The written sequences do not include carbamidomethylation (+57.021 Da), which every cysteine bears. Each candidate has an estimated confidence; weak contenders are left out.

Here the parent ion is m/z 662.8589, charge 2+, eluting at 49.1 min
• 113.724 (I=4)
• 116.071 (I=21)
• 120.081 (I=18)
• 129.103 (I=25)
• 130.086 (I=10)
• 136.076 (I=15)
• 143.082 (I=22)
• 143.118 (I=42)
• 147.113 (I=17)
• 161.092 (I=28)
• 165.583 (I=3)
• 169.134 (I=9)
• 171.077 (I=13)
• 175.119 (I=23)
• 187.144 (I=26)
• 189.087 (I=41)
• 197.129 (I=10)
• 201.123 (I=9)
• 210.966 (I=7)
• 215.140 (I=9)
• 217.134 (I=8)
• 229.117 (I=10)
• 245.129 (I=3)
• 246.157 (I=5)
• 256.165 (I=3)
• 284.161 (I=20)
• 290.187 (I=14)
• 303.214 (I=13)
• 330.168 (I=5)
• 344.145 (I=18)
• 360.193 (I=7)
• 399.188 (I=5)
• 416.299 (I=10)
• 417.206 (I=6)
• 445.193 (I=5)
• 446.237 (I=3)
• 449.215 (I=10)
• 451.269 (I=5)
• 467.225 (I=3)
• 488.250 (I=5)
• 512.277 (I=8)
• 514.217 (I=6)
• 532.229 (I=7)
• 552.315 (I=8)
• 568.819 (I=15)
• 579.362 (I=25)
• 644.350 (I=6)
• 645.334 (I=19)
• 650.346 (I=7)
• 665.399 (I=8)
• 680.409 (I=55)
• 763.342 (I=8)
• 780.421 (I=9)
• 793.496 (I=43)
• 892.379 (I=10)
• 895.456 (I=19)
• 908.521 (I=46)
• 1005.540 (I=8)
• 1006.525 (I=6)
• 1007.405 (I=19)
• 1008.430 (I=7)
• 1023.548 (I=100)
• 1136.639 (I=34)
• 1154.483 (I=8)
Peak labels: 147.113 [y(1) +K], 303.214 [y(2) +R], 416.299 [y(3) +I], 579.362 [y(4) +Y], 680.409 [y(5) +T], 793.496 [y(6) +L], 908.521 [y(7) +D], 1023.548 [y(8) +D], 512.277 [y(8) 2+], 1136.639 [y(9) +I], 568.819 [y(9) 2+], 189.087 [b(2) +ST], 532.229 [b(5) +IDD], 129.103 [y(1)-H2O], 130.086 [y(1)-NH3], 1005.540 [y(8)-H2O], 1006.525 [y(8)-NH3], 171.077 [b(2)-H2O], 284.161 [b(3)-H2O], 399.188 [b(4)-H2O], 514.217 [b(5)-H2O], 161.092 [a(2)], 187.144 [TI-CO internal], 197.129 [TI-H2O internal], 201.123 [ID-CO internal], 215.140 [TI internal], 229.117 [ID internal], 330.168 [TID internal], 344.145 [IDD internal], 445.193 [TIDD internal], 136.076 [imm. Y]
Peptide candidates:
1. STIDDLTYIRK, probability 99%
Chemical formula: C58H97N15O20
Monoisotopic mass: 1323.7034 Da
Mass error: -0.1 ppm
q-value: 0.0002
Protein match: Cobyric acid synthase (cobQ, Q180T4)
Residues: 299-309
Measured neutral mass: 1323.703 Da
Order taken from the database: S1-T2

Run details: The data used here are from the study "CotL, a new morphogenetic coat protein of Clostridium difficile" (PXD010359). Origin (species): Clostridioides difficile 630. Sample conditions: strain: 630; material: spores; extract: total spore proteins, urea 8 M. enzyme=trypsin. Mass spectrometer Q Exactive HF, fragmentation HCD.